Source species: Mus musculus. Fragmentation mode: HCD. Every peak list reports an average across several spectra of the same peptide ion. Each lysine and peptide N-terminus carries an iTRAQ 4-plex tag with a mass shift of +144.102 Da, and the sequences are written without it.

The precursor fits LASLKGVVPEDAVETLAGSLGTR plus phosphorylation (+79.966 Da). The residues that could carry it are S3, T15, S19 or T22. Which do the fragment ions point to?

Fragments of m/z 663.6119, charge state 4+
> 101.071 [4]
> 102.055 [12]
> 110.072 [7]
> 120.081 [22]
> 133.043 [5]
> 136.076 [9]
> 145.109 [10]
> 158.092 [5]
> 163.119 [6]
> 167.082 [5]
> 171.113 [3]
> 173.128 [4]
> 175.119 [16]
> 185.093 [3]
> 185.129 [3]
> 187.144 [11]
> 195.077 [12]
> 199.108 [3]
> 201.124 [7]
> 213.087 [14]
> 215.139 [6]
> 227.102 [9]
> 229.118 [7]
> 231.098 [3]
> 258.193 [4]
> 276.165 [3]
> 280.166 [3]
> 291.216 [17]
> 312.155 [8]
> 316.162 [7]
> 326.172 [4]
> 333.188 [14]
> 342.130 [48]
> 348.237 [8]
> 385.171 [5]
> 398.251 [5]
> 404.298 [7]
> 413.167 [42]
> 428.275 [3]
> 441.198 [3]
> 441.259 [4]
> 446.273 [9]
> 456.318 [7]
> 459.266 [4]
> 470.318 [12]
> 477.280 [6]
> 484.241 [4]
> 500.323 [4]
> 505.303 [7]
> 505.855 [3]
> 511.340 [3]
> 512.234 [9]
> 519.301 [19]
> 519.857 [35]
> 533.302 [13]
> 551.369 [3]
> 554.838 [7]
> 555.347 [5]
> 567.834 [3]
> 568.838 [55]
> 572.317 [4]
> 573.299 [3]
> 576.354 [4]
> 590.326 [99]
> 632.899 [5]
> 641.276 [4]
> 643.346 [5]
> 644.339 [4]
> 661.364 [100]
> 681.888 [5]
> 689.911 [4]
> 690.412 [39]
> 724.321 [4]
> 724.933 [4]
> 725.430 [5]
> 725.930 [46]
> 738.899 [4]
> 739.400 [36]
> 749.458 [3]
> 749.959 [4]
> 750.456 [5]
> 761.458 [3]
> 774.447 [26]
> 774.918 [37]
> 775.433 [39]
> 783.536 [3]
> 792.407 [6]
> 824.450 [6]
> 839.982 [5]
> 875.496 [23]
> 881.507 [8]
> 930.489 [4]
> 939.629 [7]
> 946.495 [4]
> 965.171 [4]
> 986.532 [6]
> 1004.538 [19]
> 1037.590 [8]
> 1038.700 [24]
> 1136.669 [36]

Ion evidence (b8^2 at 568.838, b11^2 at 739.400 and b12^2 at 774.918) fits S3, not T15. Placement on S3 fits b8^2 at 568.838, y6 at 590.326 and y7 at 661.364; placement on S19 does not. The site that agrees with b8^2 at 568.838, y6 at 590.326 and y7 at 661.364 is S3 and not T22. The position is S3, as in LAS[Phospho]LKGVVPEDAVETLAGSLGTR.

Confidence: 99%
Fragment annotation: {"immonium E": 102.06, "whole tag": 145.11, "y1-17": 158.09, "int AV": 171.11, "int SL-28": 173.13, "y1": 175.12, "int LA": 185.13, "int TL-28": 187.14, "int PE-28": 199.11, "int SL": 201.12, "int ET-18": 213.09, "int TL": 215.14, "int PE": 227.10, "int VE": 229.12, "int ET": 231.10, "b1": 258.19, "y2": 276.17, "y3-17": 316.16, "int VPE": 326.17, "y3": 333.19, "int PED": 342.13, "b3-98": 398.25, "int PEDA": 413.17, "int VPED": 441.20, "b5^2": 441.26, "y4": 446.27, "b7-98^2": 470.32, "b4-98": 511.34, "int PEDAV": 512.23, "b7^2": 519.30, "y5": 533.30, "b8^2": 568.84, "y6-18": 572.32, "y6-17": 573.30, "y6": 590.33, "b10-98^2": 632.90, "int PEDAVE": 641.28, "y7-18": 643.35, "y7-17": 644.34, "y7": 661.36, "b10^2": 681.89, "b11-98^2": 690.41, "b12-98^2": 725.93, "b11^2": 739.40, "y8": 774.45, "b12^2": 774.92, "b12^2 isotope": 775.43, "b5-98": 783.54, "b13^2": 824.45, "b14-98^2": 839.98, "y9": 875.50, "b5": 881.51, "b15-18^2": 930.49, "b7-98": 939.63, "y10-18": 986.53, "y10": 1004.54, "b8-98": 1038.70, "b8": 1136.67}